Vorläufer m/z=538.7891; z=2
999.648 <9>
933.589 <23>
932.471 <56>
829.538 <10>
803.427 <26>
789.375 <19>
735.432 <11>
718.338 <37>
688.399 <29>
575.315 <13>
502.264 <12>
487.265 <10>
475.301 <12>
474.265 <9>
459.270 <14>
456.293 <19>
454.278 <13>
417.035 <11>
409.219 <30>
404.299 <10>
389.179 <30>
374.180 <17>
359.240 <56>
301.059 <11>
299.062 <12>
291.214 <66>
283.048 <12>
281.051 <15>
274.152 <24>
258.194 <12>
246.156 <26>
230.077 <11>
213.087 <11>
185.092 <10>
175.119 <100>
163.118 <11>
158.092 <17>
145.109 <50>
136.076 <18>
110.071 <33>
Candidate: [iTRAQ4plex]-EDLTDAIR (confidence 99%)
Chemical formula: C42[13C]3H77N12[15N]O17
Calculated monoisotopic mass: 1075.5631 Da
Mass error: +0.5 ppm
Share of listed intensity explained: 49%
Backbone bonds with an ion: 7 of 7
Species: Mus musculus
Identified fragments: 145.109 is tag ion, 158.092 is y1-NH3+, 175.119 is y1+, 246.156 is a1+, 274.152 is b1+, 359.240 is y3+, 389.179 is b2+, 474.265 is y4+, 502.264 is b3+, 575.315 is y5+, 688.399 is y6+, 718.338 is b5+, 789.375 is b6+, 803.427 is y7+

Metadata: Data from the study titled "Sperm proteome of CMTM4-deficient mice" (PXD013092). Sample organism: Mus musculus. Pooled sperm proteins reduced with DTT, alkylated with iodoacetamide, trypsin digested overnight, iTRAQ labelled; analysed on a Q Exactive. Experimental condition: material: sperm; itraq mix: Cmtm4 knockout and wild type. The proteins had been digested by trypsin. The mass spectrometer used for acquisition was Q Exactive.